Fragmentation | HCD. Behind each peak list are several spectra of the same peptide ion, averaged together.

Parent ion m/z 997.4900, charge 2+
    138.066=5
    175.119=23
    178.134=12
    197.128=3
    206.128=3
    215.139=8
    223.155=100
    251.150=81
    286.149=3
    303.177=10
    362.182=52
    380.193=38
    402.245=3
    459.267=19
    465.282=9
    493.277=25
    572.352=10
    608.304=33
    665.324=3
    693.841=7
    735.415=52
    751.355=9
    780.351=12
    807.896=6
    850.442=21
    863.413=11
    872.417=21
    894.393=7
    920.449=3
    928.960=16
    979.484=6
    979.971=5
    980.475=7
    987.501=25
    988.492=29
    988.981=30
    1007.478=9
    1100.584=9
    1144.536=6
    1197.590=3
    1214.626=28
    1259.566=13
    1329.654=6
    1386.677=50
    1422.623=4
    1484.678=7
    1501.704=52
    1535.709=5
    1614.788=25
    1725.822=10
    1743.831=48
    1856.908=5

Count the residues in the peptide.
Residue count: 17.

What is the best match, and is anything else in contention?
HIEIN[Deamidated]GDNLHDYLGVQR
Probability: 0.99

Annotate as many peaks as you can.
223.155: a2
251.150: b2
362.182: b3-18
1501.704: y13
735.415: y6
1386.677: y12
1743.831: y15
380.193: b3
608.304: b5
988.981: precursor-17(2+)
988.492: precursor-18(2+)
1214.626: y10
987.501: y8
493.277: b4
1614.788: y14
175.119: y1
850.442: y7
872.417: y15(2+)
459.267: y4
928.960: y16(2+)
1259.566: b11
780.351: b7
863.413: y15-18(2+)
1725.822: y15-18
303.177: y2
572.352: y5
751.355: y13(2+)
1100.584: y9
1007.478: b9
465.282: a4
980.475: a9 iso1
693.841: y12(2+)
894.393: b8
1484.678: y13-17
979.484: a9
1329.654: y11
1144.536: b10
807.896: y14(2+)
1856.908: y16
1535.709: b13
1422.623: b12
665.324: b6
920.449: y16-17(2+)
1197.590: y10-17
402.245: y3
286.149: y2-17

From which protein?
Lon protease (lon, P0A9M0), residues 567 to 583.

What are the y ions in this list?
y1, y2, y3, y4, y5, y6, y7, y8, y9, y10, y11, y12, y13, y14, y15 and y16.

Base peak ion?
The annotation at m/z 223.155 is a2, which stands for the first 2 residues (HI), charge 1+, minus CO.

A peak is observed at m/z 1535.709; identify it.
m/z 1535.709 corresponds to b13, i.e. the first 13 residues (HIEINGDNLHDYL), charge 1+.